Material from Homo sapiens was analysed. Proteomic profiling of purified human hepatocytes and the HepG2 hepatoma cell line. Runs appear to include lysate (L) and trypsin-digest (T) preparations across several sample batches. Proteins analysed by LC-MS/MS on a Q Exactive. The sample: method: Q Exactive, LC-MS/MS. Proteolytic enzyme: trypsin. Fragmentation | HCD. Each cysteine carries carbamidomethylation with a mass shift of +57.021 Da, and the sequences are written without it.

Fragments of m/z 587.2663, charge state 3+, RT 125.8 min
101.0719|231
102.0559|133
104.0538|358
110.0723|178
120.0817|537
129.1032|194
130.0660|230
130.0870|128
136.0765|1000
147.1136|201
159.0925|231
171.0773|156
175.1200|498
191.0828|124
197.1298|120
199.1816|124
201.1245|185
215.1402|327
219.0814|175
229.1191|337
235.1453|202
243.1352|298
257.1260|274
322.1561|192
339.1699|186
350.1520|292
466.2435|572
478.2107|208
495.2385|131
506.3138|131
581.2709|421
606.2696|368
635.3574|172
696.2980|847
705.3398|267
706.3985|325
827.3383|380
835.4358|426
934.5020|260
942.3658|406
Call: YWQQVIDMN[+0.9840]DYQR, probability 0.99
Protein's organism: Homo sapiens | Observed mass: 1758.777 Da | Order taken from the database: Y1-W2, Y11-Q12
Labelled peaks:
101.0719|231 <immonium Q>
102.0559|133 <unknown>
104.0538|358 <immonium M>
110.0723|178 <unknown>
120.0817|537 <unknown>
129.1032|194 <unknown>
130.0660|230 <unknown>
130.0870|128 <unknown>
136.0765|1000 <immonium Y>
147.1136|201 <unknown>
159.0925|231 <immonium W>
171.0773|156 <unknown>
175.1200|498 <y1>
191.0828|124 <unknown>
197.1298|120 <unknown>
199.1816|124 <unknown>
201.1245|185 <int. ID-CO>
215.1402|327 <unknown>
219.0814|175 <unknown>
229.1191|337 <int. ID>
235.1453|202 <unknown>
243.1352|298 <unknown>
257.1260|274 <int. QQ>
322.1561|192 <a2>
339.1699|186 <unknown>
350.1520|292 <b2>
466.2435|572 <y3>
478.2107|208 <b3>
495.2385|131 <unknown>
506.3138|131 <unknown>
581.2709|421 <y4>
606.2696|368 <b4>
635.3574|172 <unknown>
696.2980|847 <y5>
705.3398|267 <b5>
706.3985|325 <unknown>
827.3383|380 <y6>
835.4358|426 <unknown>
934.5020|260 <unknown>
942.3658|406 <y7>